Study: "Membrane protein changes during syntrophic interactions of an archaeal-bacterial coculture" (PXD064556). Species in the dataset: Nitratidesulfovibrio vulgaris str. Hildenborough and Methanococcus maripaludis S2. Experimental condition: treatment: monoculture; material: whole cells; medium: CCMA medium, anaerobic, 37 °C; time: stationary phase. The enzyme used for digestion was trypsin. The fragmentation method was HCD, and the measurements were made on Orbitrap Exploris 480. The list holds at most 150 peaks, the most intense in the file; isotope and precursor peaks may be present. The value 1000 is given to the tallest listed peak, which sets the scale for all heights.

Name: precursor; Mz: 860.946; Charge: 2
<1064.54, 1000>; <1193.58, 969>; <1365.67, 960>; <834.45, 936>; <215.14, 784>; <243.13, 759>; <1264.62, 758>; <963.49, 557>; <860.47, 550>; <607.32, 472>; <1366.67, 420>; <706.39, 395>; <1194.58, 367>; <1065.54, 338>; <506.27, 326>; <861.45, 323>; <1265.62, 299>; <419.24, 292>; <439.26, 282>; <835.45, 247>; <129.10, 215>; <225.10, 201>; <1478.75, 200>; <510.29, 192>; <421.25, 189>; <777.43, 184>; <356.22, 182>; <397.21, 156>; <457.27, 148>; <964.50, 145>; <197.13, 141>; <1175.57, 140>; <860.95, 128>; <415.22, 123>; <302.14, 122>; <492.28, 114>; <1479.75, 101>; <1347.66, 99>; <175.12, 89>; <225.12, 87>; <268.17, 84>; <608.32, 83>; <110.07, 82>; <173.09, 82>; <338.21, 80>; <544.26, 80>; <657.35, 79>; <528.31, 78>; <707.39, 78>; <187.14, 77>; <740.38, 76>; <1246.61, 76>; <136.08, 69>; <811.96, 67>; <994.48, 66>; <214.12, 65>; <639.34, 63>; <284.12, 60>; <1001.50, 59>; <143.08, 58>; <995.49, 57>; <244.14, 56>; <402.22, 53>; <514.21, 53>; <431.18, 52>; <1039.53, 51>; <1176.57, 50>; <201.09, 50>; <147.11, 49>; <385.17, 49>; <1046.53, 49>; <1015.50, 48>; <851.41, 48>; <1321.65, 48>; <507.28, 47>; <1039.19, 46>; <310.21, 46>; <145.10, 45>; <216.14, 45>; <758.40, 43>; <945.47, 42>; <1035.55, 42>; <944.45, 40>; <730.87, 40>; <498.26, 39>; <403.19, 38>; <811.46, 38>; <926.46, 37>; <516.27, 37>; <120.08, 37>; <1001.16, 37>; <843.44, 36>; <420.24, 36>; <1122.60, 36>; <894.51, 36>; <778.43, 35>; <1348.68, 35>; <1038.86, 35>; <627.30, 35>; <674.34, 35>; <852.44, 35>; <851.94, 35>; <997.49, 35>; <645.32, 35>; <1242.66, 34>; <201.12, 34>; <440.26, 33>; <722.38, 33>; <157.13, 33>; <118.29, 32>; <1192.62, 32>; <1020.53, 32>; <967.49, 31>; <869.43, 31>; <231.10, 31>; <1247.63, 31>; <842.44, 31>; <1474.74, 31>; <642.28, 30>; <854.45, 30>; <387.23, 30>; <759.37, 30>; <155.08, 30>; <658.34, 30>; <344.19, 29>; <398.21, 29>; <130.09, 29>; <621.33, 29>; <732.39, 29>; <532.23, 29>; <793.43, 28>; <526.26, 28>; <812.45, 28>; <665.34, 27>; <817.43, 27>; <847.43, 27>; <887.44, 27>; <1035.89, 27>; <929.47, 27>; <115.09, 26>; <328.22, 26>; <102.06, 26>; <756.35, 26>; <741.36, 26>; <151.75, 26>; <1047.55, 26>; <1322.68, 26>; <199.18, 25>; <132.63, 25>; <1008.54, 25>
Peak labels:
1064.54  y10+
1193.58  y11+
1365.67  y13+
834.45  y8+
215.14  a2+
243.13  b2+
1264.62  y12+
963.49  y9+
607.32  y5+
1366.67  y13+ isotope
706.39  y6+
1194.58  y11+ isotope
1065.54  y10+ isotope
506.27  y4+
1265.62  y12+ isotope
419.24  y3+
439.26  b4-H2O+
835.45  y8+ isotope
1478.75  y14+
510.29  b5-H2O+
777.43  y7+
356.22  b3+
457.27  b4+
964.50  y9+ isotope
1175.57  y11-H2O+
415.22  internal ITAE
302.14  internal TAE
1479.75  y14+ isotope
1347.66  y13-H2O+
175.12  y1+
225.12  b2-H2O+
608.32  y5+ isotope
173.09  internal TA
338.21  b3-H2O+
657.35  b6+
528.31  b5+
707.39  y6+ isotope
740.38  b7-H2O+
1246.61  y12-H2O+
639.34  b6-H2O+
284.12  internal TAE-H2O
244.14  b2+ isotope
402.22  y3-NH3+
431.18  internal AETE
201.09  internal AE
1046.53  y10-H2O+
1015.50  b10+
507.28  y4+ isotope
145.10  internal TA-CO
216.14  a2+ isotope
944.45  b9+
730.87  y14-H2O++
403.19  internal TAET
120.08  immonium F
420.24  y3+ isotope
778.43  y7+ isotope
674.34  y13-H2O++
852.44  prec-H2O++ isotope
851.94  prec-H2O++
997.49  b10-H2O+
201.12  internal VT
440.26  b4-H2O+ isotope
869.43  b8-H2O+
231.10  internal ET
155.08  internal TA-H2O
817.43  y8-NH3+
887.44  b8+
328.22  a3+
102.06  a1+
Shortlist:
- EIITAETEGAVTSPFR (prob. 99%)
Source protein: Pyruvate carboxylase subunit B (pycB, Q6M0D1)
Protein positions: 493-508
Observed mass: 1719.877 Da